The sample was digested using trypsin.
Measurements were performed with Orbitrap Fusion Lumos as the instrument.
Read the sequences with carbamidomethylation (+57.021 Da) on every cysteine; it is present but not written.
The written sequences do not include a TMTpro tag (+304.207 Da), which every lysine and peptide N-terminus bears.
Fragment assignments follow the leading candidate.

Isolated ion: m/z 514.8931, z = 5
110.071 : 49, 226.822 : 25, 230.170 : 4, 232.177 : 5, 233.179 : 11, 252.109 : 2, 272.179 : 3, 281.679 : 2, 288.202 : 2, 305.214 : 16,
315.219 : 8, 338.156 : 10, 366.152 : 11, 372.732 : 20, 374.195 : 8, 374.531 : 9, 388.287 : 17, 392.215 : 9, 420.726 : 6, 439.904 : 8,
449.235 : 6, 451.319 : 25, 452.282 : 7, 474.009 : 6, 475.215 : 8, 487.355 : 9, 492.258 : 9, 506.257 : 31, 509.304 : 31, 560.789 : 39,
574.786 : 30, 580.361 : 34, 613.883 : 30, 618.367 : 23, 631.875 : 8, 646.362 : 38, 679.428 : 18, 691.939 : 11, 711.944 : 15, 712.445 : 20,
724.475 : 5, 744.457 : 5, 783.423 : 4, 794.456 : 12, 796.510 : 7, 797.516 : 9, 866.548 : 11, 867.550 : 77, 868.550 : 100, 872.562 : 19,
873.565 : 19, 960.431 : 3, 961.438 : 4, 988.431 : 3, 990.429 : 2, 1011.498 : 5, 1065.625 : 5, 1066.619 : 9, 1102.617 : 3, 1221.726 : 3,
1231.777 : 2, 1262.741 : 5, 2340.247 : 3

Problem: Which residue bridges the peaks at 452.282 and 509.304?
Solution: Peak-to-peak difference 57.022; matches glycine (G), residue mass 57.021.

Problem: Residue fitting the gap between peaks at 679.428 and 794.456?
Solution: Observed 115.028, residue mass 115.027, matched to aspartate (D).

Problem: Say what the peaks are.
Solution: [(451.319, "y1"), (580.361, "y2"), (679.428, "y3"), (794.456, "y4"), (613.883, "y5^2+"), (711.944, "y7^2+"), (452.282, "b1"), (509.304, "b2"), (646.362, "b3"), (783.423, "b4"), (392.215, "b4^2+"), (420.726, "b5^2+"), (449.235, "b6^2+"), (1011.498, "b7"), (506.257, "b7^2+"), (574.786, "b8^2+"), (281.679, "y2-H2O^2+"), (618.367, "a3"), (252.109, "int HGG"), (366.152, "int HGGN"), (744.457, "int PVKD"), (110.071, "Imm-H"), (305.214, "intact tag"), (712.445, "y7^2+ M+1")]

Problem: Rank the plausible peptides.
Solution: FGHHGGNHPVKDVEK
Confidence: 99%
Close rivals: nothing close

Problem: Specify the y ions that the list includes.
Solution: y1, y2, y3, y4, y5 and y7.

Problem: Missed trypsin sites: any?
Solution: 1 (after K11).

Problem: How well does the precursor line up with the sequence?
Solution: Error in ppm: -1.7 (calculated m/z 514.8940).